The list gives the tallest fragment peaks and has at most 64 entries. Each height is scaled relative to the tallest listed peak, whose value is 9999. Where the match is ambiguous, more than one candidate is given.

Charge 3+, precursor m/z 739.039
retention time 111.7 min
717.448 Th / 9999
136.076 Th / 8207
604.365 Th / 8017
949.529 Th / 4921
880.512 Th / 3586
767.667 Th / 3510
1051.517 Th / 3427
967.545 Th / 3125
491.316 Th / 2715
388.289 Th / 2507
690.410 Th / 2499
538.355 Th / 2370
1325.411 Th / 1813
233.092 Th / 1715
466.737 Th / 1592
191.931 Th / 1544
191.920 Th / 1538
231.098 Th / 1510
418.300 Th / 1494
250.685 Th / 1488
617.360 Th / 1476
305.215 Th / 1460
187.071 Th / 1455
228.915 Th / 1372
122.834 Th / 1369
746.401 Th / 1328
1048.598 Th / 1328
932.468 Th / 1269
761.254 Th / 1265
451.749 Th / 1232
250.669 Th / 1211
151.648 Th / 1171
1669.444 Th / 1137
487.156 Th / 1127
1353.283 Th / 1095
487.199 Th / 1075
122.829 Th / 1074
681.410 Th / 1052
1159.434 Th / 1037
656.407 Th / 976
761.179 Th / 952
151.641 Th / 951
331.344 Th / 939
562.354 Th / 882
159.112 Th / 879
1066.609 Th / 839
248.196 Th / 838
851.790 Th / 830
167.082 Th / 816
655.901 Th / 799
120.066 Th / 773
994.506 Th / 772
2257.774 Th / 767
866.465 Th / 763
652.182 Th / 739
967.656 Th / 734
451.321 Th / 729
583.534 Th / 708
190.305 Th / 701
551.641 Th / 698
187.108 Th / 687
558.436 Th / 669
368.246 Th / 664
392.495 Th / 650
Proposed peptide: [TMTpro]-LGELYSVGES[Phospho]DK[TMTpro]ET
Estimated confidence: 0.99
Mods: a TMTpro tag on the N-terminus, phosphorylation on S10 and a TMTpro tag on K12; Molecular formula: C81[13C]14H154N17[15N]4O36P; Theoretical neutral mass: 2214.0954 Da; Measured neutral mass: 2214.095 Da; Order taken from the database: G2-E3, G8-D11, K12-E13
Ion assignments: b4+ 717.45, imm. Y 136.08, b3+ 604.37, b6-H2O+ 949.53, b5+ 880.51, y7-H3PO4+ 1051.52, b6+ 967.55, y2-H2O+ 231.10, b1+ 418.30, intact tag 305.22, int. GE 187.07, b7-H2O+ 1048.60, y3+ 681.41, int. K[TMTpro]E 562.35, int. SV-CO 159.11, b7+ 1066.61, y1+ 120.07, y6-H3PO4+ 994.51, int. SV 187.11

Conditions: Material from Mus musculus was analysed. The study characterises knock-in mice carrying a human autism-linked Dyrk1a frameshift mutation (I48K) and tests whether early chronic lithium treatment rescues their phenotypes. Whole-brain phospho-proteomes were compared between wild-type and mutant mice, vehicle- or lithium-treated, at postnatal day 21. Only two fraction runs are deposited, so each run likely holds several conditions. Recorded for this sample: material: whole brain; time: postnatal day 21; extract: phosphopeptide immunoaffinity enrichment. Proteolysis was carried out with trypsin. Mass spectrometer Orbitrap Fusion, fragmentation HCD.